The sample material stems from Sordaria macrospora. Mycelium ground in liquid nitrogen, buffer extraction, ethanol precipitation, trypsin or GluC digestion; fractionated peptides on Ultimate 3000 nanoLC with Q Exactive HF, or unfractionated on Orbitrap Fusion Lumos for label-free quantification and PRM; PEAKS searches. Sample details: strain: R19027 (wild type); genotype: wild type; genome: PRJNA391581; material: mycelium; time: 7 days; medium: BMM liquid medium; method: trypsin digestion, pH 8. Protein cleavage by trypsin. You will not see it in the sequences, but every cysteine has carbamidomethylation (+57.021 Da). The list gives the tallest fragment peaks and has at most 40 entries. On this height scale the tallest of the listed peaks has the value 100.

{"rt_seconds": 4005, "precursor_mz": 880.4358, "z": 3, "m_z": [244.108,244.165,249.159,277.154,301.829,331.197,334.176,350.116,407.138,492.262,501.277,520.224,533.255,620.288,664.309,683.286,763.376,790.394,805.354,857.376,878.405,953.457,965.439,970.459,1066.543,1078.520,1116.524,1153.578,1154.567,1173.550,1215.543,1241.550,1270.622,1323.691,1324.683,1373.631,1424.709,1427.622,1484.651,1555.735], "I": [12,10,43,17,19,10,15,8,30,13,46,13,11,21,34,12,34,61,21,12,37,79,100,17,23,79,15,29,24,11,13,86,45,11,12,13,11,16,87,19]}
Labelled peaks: {"953.457": "y9", "790.394": "y8", "1153.578": "y11", "1066.543": "y10", "620.288": "y6", "1555.735": "b15-H2O", "970.459": "b8", "334.176": "internal IYG", "1373.631": "b13", "1324.683": "y13 M+1", "857.376": "b7", "1424.709": "y14", "1323.691": "y13", "533.255": "y5", "244.165": "y2", "331.197": "y3"}
Potential peptides:
- FRDSYSTLSSATGLSIYGLSSDSPK (99%)
Chemical formula: C115H179N29O42; Bonds covered: 13 of 24; Species: Sordaria macrospora; Peptide ends: one end was not made by the enzyme; Residues whose order the peaks leave open: F1-T7, S9-A11, G18-L19, S21-D22, P24-K25